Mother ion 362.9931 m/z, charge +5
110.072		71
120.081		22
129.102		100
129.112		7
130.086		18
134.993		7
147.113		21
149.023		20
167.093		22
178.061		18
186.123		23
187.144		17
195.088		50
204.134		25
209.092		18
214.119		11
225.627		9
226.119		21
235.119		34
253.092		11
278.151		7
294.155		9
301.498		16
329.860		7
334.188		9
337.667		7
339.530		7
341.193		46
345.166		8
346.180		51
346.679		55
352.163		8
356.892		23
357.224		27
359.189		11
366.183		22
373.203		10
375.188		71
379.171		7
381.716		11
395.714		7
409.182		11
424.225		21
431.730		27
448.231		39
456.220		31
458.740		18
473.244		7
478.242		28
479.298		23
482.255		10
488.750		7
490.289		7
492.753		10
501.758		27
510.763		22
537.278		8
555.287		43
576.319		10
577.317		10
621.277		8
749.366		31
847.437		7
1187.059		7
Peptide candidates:
1) DKPHVNVGTIGHVDHGK with an M+1 precursor - 90%
Bonds covered: 13 of 16
Protein: Elongation factor Tu, mitochondrial (TUFM, P49411)
Protein positions: 57-73
Observed mass: 1809.929 Da (M+1 peak)
Residues the ladder does not order: D1-H4
What each peak is:
110.072		71 "imm H"
120.081		22 "unassigned"
129.102		100 "y1-H2O"
129.112		7 "unassigned"
130.086		18 "y1-NH3"
134.993		7 "unassigned"
147.113		21 "y1"
149.023		20 "unassigned"
167.093		22 "GH-CO internal"
178.061		18 "unassigned"
186.123		23 "y2-H2O"
187.144		17 "unassigned"
195.088		50 "GH internal"
204.134		25 "y2"
209.092		18 "unassigned"
214.119		11 "VN internal"
225.627		9 "unassigned"
226.119		21 "b2-H2O"
235.119		34 "PH internal"
253.092		11 "DH internal"
278.151		7 "y5 2+"
294.155		9 "GHV internal"
301.498		16 "unassigned"
329.860		7 "unassigned"
334.188		9 "PHV internal"
337.667		7 "b6-NH3 2+"
339.530		7 "unassigned"
341.193		46 "y3"
345.166		8 "unassigned"
346.180		51 "b6 2+"
346.679		55 "y6 2+"
352.163		8 "HVD internal"
356.892		23 "unassigned"
357.224		27 "unassigned"
359.189		11 "precursor-H2O 5+"
366.183		22 "y7-H2O 2+"
373.203		10 "unassigned"
375.188		71 "y7 2+"
379.171		7 "unassigned"
381.716		11 "unassigned"
395.714		7 "b7 2+"
409.182		11 "GHVD internal"
424.225		21 "b8 2+"
431.730		27 "y8 2+"
448.231		39 "PHVN internal"
456.220		31 "y4"
458.740		18 "unassigned"
473.244		7 "y9-H2O 2+"
478.242		28 "b4"
479.298		23 "unassigned"
482.255		10 "y9 2+"
488.750		7 "unassigned"
490.289		7 "unassigned"
492.753		10 "unassigned"
501.758		27 "y10-H2O 2+"
510.763		22 "y10 2+"
537.278		8 "y5-H2O"
555.287		43 "y5"
576.319		10 "unassigned"
577.317		10 "b5"
621.277		8 "unassigned"
749.366		31 "y7"
847.437		7 "b8"
1187.059		7 "unassigned"

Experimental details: Taxonomy: Homo sapiens. enzyme=trypsin. Which fragmentation method? HCD.